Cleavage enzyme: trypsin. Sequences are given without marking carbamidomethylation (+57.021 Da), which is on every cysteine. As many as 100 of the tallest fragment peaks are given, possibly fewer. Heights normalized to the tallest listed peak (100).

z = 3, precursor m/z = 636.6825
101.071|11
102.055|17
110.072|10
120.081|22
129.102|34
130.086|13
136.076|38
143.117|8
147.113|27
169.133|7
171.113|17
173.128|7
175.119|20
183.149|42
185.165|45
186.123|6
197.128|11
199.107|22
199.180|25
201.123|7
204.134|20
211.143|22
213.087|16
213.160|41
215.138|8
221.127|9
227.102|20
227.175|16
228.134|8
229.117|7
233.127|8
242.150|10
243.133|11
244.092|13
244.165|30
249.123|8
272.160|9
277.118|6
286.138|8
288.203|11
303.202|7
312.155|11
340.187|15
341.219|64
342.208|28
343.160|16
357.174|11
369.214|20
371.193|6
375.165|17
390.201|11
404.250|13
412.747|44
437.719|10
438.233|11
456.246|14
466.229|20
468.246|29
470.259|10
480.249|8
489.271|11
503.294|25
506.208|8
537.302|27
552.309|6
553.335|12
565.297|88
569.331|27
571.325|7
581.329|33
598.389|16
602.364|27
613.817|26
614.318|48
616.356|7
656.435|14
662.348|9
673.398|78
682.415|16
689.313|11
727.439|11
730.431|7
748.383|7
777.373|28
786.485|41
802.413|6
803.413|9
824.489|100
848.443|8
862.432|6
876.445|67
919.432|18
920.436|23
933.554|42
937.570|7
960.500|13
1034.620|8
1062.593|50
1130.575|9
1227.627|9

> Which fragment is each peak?
y1 at 147.113, y2 at 204.134, y3 at 303.202, y4 at 404.250, y9 at 919.432, y11^2 at 565.297, y12^2 at 613.817, b2 at 227.175, b3 at 342.208, b4 at 470.259, b5 at 569.331, b6 at 682.415, y1-18 at 129.102, y1-17 at 130.086, y2-18 at 186.123, b5-17 at 552.309, a2 at 199.180, imm. Q at 101.071, imm. E at 102.055

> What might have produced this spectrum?
LLDQVIPPIGDDEVTVGK, 99%